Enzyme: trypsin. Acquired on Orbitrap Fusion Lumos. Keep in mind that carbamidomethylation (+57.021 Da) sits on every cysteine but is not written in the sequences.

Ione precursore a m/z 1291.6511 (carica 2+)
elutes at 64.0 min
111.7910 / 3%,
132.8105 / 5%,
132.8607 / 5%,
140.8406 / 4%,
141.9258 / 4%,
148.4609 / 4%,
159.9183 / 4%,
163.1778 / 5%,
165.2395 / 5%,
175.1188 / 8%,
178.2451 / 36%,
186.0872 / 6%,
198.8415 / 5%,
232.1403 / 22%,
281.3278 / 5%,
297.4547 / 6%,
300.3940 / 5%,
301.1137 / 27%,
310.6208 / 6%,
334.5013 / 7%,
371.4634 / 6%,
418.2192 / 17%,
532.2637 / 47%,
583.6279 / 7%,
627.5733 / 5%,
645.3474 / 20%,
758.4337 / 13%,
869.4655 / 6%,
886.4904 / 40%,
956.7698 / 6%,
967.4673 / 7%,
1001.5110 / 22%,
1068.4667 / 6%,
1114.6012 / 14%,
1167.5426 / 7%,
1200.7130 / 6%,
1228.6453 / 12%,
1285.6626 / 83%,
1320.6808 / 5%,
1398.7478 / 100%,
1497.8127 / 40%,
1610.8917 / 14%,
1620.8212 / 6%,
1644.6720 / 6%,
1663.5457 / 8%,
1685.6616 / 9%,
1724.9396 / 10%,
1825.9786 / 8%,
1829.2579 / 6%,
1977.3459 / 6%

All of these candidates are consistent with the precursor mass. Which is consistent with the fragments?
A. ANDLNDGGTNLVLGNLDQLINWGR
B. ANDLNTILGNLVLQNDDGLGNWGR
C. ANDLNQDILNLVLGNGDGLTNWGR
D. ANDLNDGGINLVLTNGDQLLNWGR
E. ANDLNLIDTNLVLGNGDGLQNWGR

Option A: ANDLNDGGTNLVLGNLDQLINWGR.

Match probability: 0.99
Fragment matches:
* 175.1188 = y1
* 186.0872 = b2
* 232.1403 = y2
* 301.1137 = b3
* 418.2192 = y3
* 532.2637 = y4
* 645.3474 = y5
* 758.4337 = y6
* 869.4655 = y7-NH3
* 886.4904 = y7
* 1001.5110 = y8
* 1068.4667 = b11-NH3
* 1114.6012 = y9
* 1228.6453 = y10
* 1285.6626 = y11
* 1398.7478 = y12
* 1497.8127 = y13
* 1610.8917 = y14
* 1724.9396 = y15
* 1825.9786 = y16